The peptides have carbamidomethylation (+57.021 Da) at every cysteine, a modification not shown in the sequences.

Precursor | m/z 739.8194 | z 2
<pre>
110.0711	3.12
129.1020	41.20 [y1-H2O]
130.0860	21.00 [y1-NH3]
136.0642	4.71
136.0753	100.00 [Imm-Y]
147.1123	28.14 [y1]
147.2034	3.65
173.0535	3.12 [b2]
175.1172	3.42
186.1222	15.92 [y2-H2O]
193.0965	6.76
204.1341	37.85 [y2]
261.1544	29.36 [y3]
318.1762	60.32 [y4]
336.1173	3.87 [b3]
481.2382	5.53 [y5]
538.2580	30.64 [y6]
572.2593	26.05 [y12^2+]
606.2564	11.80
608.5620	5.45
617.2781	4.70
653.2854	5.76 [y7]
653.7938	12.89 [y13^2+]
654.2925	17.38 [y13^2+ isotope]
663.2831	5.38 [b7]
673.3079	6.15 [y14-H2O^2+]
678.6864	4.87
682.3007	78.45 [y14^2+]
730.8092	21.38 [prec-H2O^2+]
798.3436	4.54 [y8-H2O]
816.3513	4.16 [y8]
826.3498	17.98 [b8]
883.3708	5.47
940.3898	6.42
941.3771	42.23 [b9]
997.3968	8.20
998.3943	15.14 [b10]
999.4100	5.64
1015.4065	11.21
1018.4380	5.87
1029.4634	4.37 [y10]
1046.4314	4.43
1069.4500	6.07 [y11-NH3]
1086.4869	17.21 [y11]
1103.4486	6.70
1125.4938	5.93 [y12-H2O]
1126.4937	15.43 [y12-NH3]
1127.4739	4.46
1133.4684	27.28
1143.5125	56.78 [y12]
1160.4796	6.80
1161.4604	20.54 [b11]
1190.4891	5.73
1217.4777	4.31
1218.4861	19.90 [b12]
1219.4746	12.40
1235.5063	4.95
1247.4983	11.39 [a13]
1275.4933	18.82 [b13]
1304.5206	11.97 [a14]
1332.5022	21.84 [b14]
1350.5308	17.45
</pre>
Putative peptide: DGYGGGRYDGYGGGK
How sure: almost certain, 99%
Calculated mass: 1477.6222 Da
Error: +1.4 ppm
Intensity explained: 82%
Bonds covered: 13 of 14
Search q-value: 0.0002
Residues the ladder does not order: G6-R7

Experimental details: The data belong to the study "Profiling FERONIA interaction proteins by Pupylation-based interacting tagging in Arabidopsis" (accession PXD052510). The sample originates from Arabidopsis thaliana. Sample conditions: strain: Col-0; extract: anti-FLAG immunoprecipitation of pupylated proteins. The protease here was trypsin. Data were collected with HCD fragmentation on Orbitrap Fusion Lumos.